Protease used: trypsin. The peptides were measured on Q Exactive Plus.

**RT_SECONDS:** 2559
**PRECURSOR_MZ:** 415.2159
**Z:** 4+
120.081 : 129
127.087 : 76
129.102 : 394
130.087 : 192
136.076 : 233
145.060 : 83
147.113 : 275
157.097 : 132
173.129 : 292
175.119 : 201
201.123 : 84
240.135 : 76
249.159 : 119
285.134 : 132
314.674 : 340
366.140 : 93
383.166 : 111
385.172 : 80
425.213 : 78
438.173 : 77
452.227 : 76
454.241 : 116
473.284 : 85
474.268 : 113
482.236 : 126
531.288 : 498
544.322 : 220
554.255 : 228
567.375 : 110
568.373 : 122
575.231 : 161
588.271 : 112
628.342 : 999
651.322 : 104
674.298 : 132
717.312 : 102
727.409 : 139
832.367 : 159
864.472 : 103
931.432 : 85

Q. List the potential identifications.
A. VGSLDNAHHVPGGGNVK (prob. 0.99)

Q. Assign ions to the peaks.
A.
628.342,y7+
531.288,y6+
129.102,a2+
314.674,y7++
173.129,SL-CO internal
147.113,y1+
130.087,y1-NH3+
727.409,y8+
157.097,b2+
482.236,PGGGNV internal
474.268,y5+
383.166,PGGGN internal
651.322,y13++
864.472,y9+
931.432,b9+
201.123,SL internal
145.060,GS internal
438.173,DNAH internal

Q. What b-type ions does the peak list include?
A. b2 and b9.